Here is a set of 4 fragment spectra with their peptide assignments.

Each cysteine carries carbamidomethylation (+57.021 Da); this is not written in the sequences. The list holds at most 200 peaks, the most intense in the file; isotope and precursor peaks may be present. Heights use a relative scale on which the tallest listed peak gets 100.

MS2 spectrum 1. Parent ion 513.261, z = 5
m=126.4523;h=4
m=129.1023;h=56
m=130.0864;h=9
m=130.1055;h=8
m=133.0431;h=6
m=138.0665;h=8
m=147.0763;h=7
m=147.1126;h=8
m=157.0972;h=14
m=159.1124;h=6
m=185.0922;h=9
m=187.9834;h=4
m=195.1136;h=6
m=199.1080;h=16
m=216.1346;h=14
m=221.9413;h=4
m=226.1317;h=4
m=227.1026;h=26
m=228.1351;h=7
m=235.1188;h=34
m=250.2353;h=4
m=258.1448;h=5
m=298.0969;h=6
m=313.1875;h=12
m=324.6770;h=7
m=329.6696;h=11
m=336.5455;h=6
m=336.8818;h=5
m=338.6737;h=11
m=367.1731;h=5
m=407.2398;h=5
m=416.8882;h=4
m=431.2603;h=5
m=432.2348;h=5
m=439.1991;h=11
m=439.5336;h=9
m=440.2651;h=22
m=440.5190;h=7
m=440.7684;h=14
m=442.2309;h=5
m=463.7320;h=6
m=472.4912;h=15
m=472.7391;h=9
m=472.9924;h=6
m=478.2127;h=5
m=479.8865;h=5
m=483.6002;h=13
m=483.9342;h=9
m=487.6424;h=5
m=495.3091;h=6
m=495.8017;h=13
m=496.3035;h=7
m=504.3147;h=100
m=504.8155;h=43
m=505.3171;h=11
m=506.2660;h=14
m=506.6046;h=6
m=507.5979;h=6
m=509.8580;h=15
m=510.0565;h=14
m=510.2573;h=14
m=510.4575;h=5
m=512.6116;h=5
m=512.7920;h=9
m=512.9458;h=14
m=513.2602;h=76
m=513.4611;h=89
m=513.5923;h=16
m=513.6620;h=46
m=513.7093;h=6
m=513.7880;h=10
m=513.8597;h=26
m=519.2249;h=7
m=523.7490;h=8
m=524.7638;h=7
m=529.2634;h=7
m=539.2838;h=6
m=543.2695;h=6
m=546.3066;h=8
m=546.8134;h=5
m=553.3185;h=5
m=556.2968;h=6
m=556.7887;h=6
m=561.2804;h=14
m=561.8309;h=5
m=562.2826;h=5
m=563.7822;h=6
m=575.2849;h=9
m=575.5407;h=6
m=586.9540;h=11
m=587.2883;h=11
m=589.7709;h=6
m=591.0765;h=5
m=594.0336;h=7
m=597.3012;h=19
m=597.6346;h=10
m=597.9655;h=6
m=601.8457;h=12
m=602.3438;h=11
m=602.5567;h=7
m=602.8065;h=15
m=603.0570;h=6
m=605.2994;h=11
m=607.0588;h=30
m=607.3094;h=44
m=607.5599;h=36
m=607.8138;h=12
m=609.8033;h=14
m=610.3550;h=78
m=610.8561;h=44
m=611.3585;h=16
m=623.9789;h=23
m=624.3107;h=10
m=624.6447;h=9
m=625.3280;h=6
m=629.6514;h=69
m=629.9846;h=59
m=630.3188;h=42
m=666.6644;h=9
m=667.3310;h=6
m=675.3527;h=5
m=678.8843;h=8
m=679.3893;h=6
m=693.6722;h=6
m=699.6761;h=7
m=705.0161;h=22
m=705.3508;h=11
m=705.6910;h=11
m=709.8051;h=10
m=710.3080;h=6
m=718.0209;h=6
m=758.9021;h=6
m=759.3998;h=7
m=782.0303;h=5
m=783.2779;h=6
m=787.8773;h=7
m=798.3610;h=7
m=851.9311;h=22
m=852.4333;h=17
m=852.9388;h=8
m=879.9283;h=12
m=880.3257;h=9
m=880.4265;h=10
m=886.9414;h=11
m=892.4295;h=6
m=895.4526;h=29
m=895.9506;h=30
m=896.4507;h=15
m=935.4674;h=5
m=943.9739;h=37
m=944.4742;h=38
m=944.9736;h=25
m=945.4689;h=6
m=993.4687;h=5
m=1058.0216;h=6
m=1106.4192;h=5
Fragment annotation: 504.3147 -> y8^2; 513.4611 -> precursor^5 isotope; 610.3550 -> y10^2; 513.2602 -> precursor^5; 629.6514 -> y16^3; 629.9846 -> y16^3 isotope; 129.1023 -> y1-18; 513.6620 -> precursor^5 2nd isotope; 610.8561 -> y10^2 isotope; 504.8155 -> y8^2 isotope; 630.3188 -> y16^3 2nd isotope; 944.4742 -> y16^2 isotope; 943.9739 -> y16^2; 235.1188 -> b2; 895.9506 -> y15^2 isotope; 895.4526 -> y15^2; 227.1026 -> internal-PE; 513.8597 -> precursor^5 3rd isotope; 944.9736 -> y16^2 2nd isotope; 851.9311 -> y14^2; 705.0161 -> y18^3; 597.3012 -> y15^3; 852.4333 -> y14^2 isotope; 611.3585 -> y10^2 2nd isotope; 199.1080 -> internal-PE-28; 509.8580 -> precursor-17^5; 896.4507 -> y15^2 2nd isotope; 157.0972 -> internal-PS-28; 510.0565 -> precursor-17^5 isotope; 506.2660 -> y12^3; 216.1346 -> internal-SK; 510.2573 -> precursor-17^5 2nd isotope; 495.8017 -> y8-17^2; 313.1875 -> internal-PSK; 601.8457 -> y10-17^2; 329.6696 -> b6-18^2; 705.6910 -> y18^3 2nd isotope; 505.3171 -> y8^2 2nd isotope; 886.9414 -> y15-17^2; 338.6737 -> b6^2; 602.3438 -> y10-17^2 isotope; 705.3508 -> y18^3 isotope; 597.6346 -> y15^3 isotope; 130.0864 -> y1-17; 185.0922 -> internal-PS; 523.7490 -> b10^2; 852.9388 -> y14^2 2nd isotope; 130.1055 -> y1-18 isotope; 678.8843 -> y11^2; 147.1126 -> y1; 759.3998 -> y12^2 isotope; 496.3035 -> y8-17^2 isotope; 519.2249 -> b14^3; 506.6046 -> y12^3 isotope; 945.4689 -> y16^2 3rd isotope; 133.0431 -> imm(C(cam)); 597.9655 -> y15^3 2nd isotope; 758.9021 -> y12^2; 336.5455 -> y8^3; 298.0969 -> internal-CH; 679.3893 -> y11^2 isotope; 539.2838 -> internal-PSKPE; 561.8309 -> y9^2; 407.2398 -> y10^3; 510.4575 -> precursor-17^5 3rd isotope; 432.2348 -> b4-18; 258.1448 -> y2-17; 442.2309 -> internal-SKPE; 935.4674 -> y16-17^2; 553.3185 -> y9-17^2; 336.8818 -> y8^3 isotope
Candidate: HPSKPEPSGECHPDLRLRGHQK
Reliability: near certain, 99%
Order taken from the database: H1-P2, S3-K4, P5-E6, G9-E10, L15-Q21

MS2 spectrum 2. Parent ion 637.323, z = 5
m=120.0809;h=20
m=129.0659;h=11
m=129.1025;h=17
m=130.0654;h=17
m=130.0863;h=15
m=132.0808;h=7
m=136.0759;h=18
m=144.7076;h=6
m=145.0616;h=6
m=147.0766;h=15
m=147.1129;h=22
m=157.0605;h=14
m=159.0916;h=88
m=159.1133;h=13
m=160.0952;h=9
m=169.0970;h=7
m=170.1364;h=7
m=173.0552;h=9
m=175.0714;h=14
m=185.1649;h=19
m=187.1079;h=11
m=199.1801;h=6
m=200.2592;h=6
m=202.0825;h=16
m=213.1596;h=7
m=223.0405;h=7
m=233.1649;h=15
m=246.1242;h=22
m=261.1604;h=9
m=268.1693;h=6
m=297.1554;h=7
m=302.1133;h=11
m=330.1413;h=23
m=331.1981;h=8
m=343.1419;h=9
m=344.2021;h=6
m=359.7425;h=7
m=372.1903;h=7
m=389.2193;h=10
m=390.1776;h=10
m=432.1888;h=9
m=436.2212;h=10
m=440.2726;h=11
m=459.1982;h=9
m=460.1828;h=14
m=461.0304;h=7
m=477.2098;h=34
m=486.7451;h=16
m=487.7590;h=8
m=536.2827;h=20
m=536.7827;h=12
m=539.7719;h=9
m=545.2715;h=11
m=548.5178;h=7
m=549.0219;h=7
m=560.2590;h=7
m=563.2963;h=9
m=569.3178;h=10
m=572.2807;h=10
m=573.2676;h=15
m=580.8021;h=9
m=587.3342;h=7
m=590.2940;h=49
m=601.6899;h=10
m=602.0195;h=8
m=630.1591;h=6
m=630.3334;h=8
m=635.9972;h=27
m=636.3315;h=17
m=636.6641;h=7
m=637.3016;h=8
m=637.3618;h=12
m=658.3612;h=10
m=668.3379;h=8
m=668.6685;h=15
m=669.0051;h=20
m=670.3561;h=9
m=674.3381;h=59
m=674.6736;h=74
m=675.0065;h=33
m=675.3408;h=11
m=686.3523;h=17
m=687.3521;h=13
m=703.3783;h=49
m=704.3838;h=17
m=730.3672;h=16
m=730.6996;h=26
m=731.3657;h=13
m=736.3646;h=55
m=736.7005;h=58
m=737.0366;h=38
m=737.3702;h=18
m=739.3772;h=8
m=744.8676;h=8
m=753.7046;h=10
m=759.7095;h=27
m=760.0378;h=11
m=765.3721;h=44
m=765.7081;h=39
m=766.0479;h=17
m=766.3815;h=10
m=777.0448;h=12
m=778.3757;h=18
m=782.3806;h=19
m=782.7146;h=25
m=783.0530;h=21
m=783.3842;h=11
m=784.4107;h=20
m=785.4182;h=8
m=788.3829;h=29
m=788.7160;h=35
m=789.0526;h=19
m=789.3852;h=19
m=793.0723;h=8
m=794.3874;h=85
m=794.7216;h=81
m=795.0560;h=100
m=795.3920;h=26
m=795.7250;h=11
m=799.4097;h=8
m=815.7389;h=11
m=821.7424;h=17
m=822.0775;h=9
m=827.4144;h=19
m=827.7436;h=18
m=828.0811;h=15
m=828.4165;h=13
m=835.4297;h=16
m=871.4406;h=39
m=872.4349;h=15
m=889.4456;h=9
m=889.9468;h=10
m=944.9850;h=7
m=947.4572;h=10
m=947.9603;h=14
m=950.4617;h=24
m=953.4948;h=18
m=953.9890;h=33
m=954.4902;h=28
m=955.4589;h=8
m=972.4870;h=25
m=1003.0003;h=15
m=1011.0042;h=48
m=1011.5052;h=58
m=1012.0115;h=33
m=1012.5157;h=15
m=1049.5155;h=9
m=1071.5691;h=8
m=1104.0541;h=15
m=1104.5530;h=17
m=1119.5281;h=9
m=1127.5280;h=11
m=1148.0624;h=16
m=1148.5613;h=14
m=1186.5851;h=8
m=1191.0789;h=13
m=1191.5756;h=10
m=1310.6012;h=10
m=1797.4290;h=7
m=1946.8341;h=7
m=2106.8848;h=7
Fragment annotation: 795.0560 -> y20^3 2nd isotope; 159.0916 -> imm(W); 794.3874 -> y20^3; 794.7216 -> y20^3 isotope; 674.6736 -> y17^3 isotope; 674.3381 -> y17^3; 736.7005 -> y18^3 isotope; 1011.5052 -> y17^2 isotope; 736.3646 -> y18^3; 590.2940 -> b5; 703.3783 -> b6; 1011.0042 -> y17^2; 765.3721 -> y19^3; 871.4406 -> y7; 765.7081 -> y19^3 isotope; 737.0366 -> y18^3 2nd isotope; 477.2098 -> b4; 1012.0115 -> y17^2 2nd isotope; 953.9890 -> y16^2 isotope; 675.0065 -> y17^3 2nd isotope; 954.4902 -> y16^2 2nd isotope; 795.3920 -> y20^3 3rd isotope; 972.4870 -> y8; 330.1413 -> b3; 147.1129 -> y1; 784.4107 -> y6; 536.2827 -> y9^2; 120.0809 -> imm(F); 827.4144 -> y21^3; 185.1649 -> internal-LV-28; 737.3702 -> y18^3 3rd isotope; 136.0759 -> imm(Y); 827.7436 -> y21^3 isotope; 953.4948 -> y16^2; 1104.5530 -> y18^2 isotope; 686.3523 -> b6-17; 766.0479 -> y19^3 2nd isotope; 129.1025 -> y1-18; 704.3838 -> b6 isotope; 486.7451 -> y8^2; 202.0825 -> b2; 1148.0624 -> b20-17^2; 1104.0541 -> y18^2; 130.0863 -> y1-17; 233.1649 -> internal-FL-28; 828.0811 -> y21^3 2nd isotope; 147.0766 -> internal-SS-28; 573.2676 -> b5-17; 1012.5157 -> y17^2 3rd isotope; 175.0714 -> internal-SS; 1148.5613 -> b20-17^2 isotope; 460.1828 -> b4-17; 157.0605 -> internal-SS-18; 159.1133 -> internal-VS-28; 1191.0789 -> y20^2; 687.3521 -> b6-17 isotope; 828.4165 -> y21^3 3rd isotope; 536.7827 -> y9^2 isotope; 675.3408 -> y17^3 3rd isotope; 302.1133 -> internal-WD; 187.1079 -> internal-VS; 440.2726 -> y3; 569.3178 -> y4; 389.2193 -> internal-QFL; 436.2212 -> y7^2; 1191.5756 -> y20^2 isotope; 390.1776 -> internal-NQF; 572.2807 -> b5-18; 766.3815 -> y19^3 3rd isotope; 160.0952 -> imm(W) isotope; 670.3561 -> y5; 459.1982 -> b4-18; 261.1604 -> internal-FL; 1186.5851 -> y10; 785.4182 -> y6 isotope; 955.4589 -> y8-17; 1071.5691 -> y9; 944.9850 -> y16-17^2; 213.1596 -> internal-LV; 169.0970 -> internal-VS-18
Candidate: SNQFLLVSSWDSTVRLYDVTSNTERHK
Reliability: near certain, 99%
Order taken from the database: S1-N2, S12-Y17, R25-H26

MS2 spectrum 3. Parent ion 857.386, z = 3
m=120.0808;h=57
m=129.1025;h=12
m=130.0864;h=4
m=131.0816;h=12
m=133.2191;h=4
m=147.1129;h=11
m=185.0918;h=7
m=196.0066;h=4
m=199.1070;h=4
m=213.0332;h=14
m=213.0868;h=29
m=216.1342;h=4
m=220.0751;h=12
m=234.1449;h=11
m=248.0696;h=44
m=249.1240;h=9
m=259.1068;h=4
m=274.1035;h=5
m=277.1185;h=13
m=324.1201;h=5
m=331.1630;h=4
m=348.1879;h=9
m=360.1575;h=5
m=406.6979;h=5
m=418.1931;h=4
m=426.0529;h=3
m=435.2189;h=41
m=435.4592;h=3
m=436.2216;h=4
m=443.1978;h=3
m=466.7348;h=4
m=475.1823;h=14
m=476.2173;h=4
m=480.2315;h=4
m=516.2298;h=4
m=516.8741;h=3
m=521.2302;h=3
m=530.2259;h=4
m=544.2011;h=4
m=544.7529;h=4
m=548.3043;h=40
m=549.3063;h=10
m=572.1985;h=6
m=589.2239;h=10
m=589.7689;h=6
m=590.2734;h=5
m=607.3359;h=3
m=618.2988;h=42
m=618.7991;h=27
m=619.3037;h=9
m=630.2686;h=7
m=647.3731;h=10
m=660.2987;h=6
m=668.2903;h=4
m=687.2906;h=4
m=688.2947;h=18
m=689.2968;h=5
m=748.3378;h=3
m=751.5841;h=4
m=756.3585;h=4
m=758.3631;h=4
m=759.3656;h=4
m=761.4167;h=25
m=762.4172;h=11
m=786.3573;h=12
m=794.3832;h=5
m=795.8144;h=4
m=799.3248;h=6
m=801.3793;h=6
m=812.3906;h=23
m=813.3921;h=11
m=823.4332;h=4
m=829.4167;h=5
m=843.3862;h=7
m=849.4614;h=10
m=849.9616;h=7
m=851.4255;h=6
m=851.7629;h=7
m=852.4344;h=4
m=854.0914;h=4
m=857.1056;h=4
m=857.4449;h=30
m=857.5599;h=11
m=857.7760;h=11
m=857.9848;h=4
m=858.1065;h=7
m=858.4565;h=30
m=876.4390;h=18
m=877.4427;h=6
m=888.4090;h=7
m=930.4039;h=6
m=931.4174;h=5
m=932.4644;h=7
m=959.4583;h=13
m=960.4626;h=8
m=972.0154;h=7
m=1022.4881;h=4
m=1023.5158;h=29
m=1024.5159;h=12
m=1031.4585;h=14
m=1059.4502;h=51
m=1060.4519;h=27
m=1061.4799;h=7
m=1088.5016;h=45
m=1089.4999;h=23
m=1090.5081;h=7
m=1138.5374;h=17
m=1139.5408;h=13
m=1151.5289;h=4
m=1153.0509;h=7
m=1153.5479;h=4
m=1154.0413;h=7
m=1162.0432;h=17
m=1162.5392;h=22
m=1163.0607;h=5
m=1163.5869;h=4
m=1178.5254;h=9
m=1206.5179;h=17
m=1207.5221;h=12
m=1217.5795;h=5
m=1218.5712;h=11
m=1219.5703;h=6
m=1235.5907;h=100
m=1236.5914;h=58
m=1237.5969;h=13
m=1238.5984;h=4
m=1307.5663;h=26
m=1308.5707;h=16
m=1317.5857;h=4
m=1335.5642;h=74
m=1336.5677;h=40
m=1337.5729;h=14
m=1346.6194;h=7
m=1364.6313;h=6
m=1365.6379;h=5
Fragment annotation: 1235.5907 -> y11; 1335.5642 -> b12; 1236.5914 -> y11 isotope; 120.0808 -> imm(F); 1059.4502 -> b10; 248.0696 -> b2; 618.2988 -> y11^2; 435.2189 -> y4; 1336.5677 -> b12 isotope; 548.3043 -> y5; 213.0868 -> internal-PD; 1023.5158 -> y9; 1060.4519 -> b10 isotope; 618.7991 -> y11^2 isotope; 1307.5663 -> a12; 761.4167 -> y7; 1162.5392 -> y21^2 isotope; 688.2947 -> internal-PDFDNV; 876.4390 -> y8; 1162.0432 -> y21^2; 1206.5179 -> b11; 1138.5374 -> y10; 1308.5707 -> a12 isotope; 1031.4585 -> a10; 475.1823 -> internal-PDFD; 1337.5729 -> b12 2nd isotope; 1139.5408 -> y10 isotope; 277.1185 -> internal-EF; 1237.5969 -> y11 2nd isotope; 1207.5221 -> b11 isotope; 1024.5159 -> y9 isotope; 129.1025 -> y1-18; 220.0751 -> a2; 786.3573 -> b7; 147.1129 -> y1; 234.1449 -> y2; 1218.5712 -> y11-17; 762.4172 -> y7 isotope; 647.3731 -> y6; 549.3063 -> y5 isotope; 589.2239 -> internal-PDFDN; 1178.5254 -> a11; 249.1240 -> internal-EF-28; 348.1879 -> y3; 619.3037 -> y11^2 2nd isotope; 843.3862 -> b8; 185.0918 -> internal-PD-28; 1154.0413 -> y21-18^2 2nd isotope; 1153.0509 -> y21-18^2; 1346.6194 -> y12-18; 630.2686 -> b5; 930.4039 -> b9; 1364.6313 -> y12; 1219.5703 -> y11-17 isotope; 877.4427 -> y8 isotope; 360.1575 -> internal-PDF; 1365.6379 -> y12 isotope; 1217.5795 -> y11-18; 274.1035 -> internal-GSE; 689.2968 -> internal-PDFDNV isotope; 418.1931 -> y4-17; 758.3631 -> a7; 216.1342 -> y2-18; 130.0864 -> y1-17; 1238.5984 -> y11 3rd isotope; 687.2906 -> b6; 1153.5479 -> y21-18^2 isotope; 259.1068 -> internal-EF-18; 331.1630 -> y3-17; 756.3585 -> y13^2; 668.2903 -> b12^2; 436.2216 -> y4 isotope; 476.2173 -> internal-FDNV; 530.2259 -> b10^2; 521.2302 -> b10-18^2
Candidate: SCPERGVGSEFEPDFDNVLSNSK
Reliability: near certain, 99%
Order taken from the database: S1-C2, P3-R5

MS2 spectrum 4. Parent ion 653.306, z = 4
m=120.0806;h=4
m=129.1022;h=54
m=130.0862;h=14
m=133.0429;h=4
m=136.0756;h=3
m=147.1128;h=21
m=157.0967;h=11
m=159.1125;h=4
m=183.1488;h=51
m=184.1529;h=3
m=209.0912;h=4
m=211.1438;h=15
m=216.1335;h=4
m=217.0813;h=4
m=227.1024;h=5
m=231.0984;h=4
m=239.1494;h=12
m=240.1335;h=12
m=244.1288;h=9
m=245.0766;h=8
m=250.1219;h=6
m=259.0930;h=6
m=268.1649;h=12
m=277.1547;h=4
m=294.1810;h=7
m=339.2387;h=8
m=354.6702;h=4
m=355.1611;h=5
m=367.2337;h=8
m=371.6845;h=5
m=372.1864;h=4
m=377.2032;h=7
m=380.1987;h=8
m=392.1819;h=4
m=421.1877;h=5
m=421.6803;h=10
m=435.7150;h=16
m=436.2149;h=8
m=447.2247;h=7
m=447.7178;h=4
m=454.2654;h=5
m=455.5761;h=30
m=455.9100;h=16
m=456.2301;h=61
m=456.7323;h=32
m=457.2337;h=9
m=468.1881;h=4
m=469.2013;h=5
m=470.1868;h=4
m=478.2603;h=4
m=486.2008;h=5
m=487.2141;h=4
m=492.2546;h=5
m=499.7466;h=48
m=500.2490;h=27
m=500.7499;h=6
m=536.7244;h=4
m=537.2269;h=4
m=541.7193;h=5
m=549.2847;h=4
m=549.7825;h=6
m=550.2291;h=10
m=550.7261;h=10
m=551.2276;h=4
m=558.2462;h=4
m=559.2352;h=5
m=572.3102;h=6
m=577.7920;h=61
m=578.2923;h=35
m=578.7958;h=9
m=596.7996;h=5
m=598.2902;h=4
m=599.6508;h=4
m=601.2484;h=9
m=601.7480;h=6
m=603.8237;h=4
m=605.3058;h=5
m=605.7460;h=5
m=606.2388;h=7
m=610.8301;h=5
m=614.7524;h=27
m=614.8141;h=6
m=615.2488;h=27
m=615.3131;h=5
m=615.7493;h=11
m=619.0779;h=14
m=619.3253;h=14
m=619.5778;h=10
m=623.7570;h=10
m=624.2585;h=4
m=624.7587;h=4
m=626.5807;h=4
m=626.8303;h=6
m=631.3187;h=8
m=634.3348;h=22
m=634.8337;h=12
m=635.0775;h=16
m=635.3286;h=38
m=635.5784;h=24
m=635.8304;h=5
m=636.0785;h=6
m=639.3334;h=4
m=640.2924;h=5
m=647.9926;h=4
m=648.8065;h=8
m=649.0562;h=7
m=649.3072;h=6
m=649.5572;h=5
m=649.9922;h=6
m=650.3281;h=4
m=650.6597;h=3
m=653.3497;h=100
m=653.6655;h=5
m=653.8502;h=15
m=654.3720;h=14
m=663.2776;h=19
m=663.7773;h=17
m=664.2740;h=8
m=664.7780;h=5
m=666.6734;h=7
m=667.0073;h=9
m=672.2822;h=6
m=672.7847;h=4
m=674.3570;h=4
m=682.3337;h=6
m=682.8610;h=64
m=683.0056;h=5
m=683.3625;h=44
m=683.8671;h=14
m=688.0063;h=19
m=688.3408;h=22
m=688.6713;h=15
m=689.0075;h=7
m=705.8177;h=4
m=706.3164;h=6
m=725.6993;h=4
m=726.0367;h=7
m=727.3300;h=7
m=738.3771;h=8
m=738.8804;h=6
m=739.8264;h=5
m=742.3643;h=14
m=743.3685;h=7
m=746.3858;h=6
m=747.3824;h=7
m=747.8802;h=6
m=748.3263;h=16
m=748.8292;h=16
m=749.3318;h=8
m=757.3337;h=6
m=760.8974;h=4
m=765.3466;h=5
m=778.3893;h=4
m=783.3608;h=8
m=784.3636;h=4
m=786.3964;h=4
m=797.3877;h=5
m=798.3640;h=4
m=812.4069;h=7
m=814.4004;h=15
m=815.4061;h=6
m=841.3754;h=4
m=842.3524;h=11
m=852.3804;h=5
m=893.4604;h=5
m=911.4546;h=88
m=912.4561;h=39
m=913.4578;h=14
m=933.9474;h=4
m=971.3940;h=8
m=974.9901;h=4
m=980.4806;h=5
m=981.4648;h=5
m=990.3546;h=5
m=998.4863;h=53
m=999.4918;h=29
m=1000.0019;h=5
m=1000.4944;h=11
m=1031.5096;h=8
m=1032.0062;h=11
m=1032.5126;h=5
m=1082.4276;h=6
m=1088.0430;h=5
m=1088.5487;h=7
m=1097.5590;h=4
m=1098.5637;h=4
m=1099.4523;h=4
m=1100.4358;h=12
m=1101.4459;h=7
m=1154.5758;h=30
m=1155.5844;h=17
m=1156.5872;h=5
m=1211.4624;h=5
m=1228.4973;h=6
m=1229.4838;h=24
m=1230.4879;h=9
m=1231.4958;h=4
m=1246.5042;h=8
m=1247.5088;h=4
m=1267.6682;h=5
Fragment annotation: 911.4546 -> y7; 682.8610 -> y12^2; 577.7920 -> y10^2; 456.2301 -> y7^2; 129.1022 -> y1-18; 998.4863 -> y8; 183.1488 -> internal-PI-28; 499.7466 -> y8^2; 683.3625 -> y12^2 isotope; 912.4561 -> y7 isotope; 578.2923 -> y10^2 isotope; 456.7323 -> y7^2 isotope; 1154.5758 -> y10; 455.5761 -> y12^3; 999.4918 -> y8 isotope; 500.2490 -> y8^2 isotope; 614.7524 -> b10-18^2; 615.2488 -> b10-18^2 isotope; 1229.4838 -> b10-17; 634.3348 -> y11^2; 147.1128 -> y1; 663.2776 -> b11-18^2; 1155.5844 -> y10 isotope; 663.7773 -> b11-18^2 isotope; 455.9100 -> y12^3 isotope; 748.8292 -> b13-17^2; 748.3263 -> b13-18^2; 211.1438 -> internal-PI; 814.4004 -> y6; 683.8671 -> y12^2 2nd isotope; 130.0862 -> y1-17; 913.4578 -> y7 2nd isotope; 1100.4358 -> b9-17; 239.1494 -> b2-18; 268.1649 -> internal-PIG; 240.1335 -> b2-17; 634.8337 -> y11^2 isotope; 1000.4944 -> y8 2nd isotope; 157.0967 -> internal-GV; 615.7493 -> b10-18^2 2nd isotope; 842.3524 -> b7-17; 550.2291 -> b9-18^2; 421.6803 -> b7-17^2; 623.7570 -> b10^2; 550.7261 -> b9-18^2 isotope; 578.7958 -> y10^2 2nd isotope; 1230.4879 -> b10-17 isotope; 457.2337 -> y7^2 2nd isotope; 244.1288 -> internal-KD; 664.2740 -> b11-18^2 2nd isotope; 971.3940 -> b8-17; 738.3771 -> y13-18^2; 367.2337 -> internal-PIGV; 749.3318 -> b13-17^2 isotope; 648.8065 -> precursor-18^4; 245.0766 -> internal-ED; 1246.5042 -> b10; 294.1810 -> y2; 649.0562 -> precursor-17^4; 747.3824 -> y13^2; 727.3300 -> b6-17; 1101.4459 -> b9-17 isotope; 747.8802 -> y13^2 isotope; 672.2822 -> b11^2; 738.8804 -> y13-18^2 isotope; 1228.4973 -> b10-18; 649.3072 -> precursor-17^4 isotope; 500.7499 -> y8^2 2nd isotope; 259.0930 -> internal-EE; 757.3337 -> b13^2; 815.4061 -> y6 isotope; 559.2352 -> b9^2; 1156.5872 -> y10 2nd isotope; 649.5572 -> precursor-17^4 2nd isotope; 486.2008 -> b8-17^2; 981.4648 -> y8-17; 421.1877 -> b7-18^2; 469.2013 -> b4-18; 355.1611 -> b3-17; 664.7780 -> b11-18^2 3rd isotope; 980.4806 -> y8-18; 1267.6682 -> y11; 227.1024 -> internal-EP; 454.2654 -> internal-PIGVS; 765.3466 -> internal-PCGRFF; 209.0912 -> internal-EP-18; 217.0813 -> internal-ED-28; 798.3640 -> b14-17^2; 1097.5590 -> y9; 1247.5088 -> b10 isotope; 1098.5637 -> y9 isotope; 624.2585 -> b10^2 isotope; 549.2847 -> y9^2; 841.3754 -> b7-18; 1231.4958 -> b10-17 2nd isotope; 551.2276 -> b9-18^2 2nd isotope; 672.7847 -> b11^2 isotope; 277.1547 -> y2-17; 447.7178 -> y7-17^2; 487.2141 -> b4; 120.0806 -> b2-18^2; 1099.4523 -> b9-18; 231.0984 -> internal-EE-28; 470.1868 -> b4-17; 624.7587 -> b10^2 2nd isotope; 216.1335 -> internal-KD-28; 133.0429 -> imm(C(cam)); 184.1529 -> internal-PI-28 isotope
Candidate: QKDDKEDEEEPIGVSPCGRFFK
Reliability: very likely, 90%
Order taken from the database: Q1-D4, K5-E9, C17-F20

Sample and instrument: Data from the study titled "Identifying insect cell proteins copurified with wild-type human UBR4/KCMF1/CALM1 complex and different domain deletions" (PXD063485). The sample was obtained from Trichoplusia ni. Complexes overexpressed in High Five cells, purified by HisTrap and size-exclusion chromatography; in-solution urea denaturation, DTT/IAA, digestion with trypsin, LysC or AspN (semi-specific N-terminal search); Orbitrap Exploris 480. Protease: trypsin. MS/MS on Orbitrap Exploris 480, fragmentation by HCD.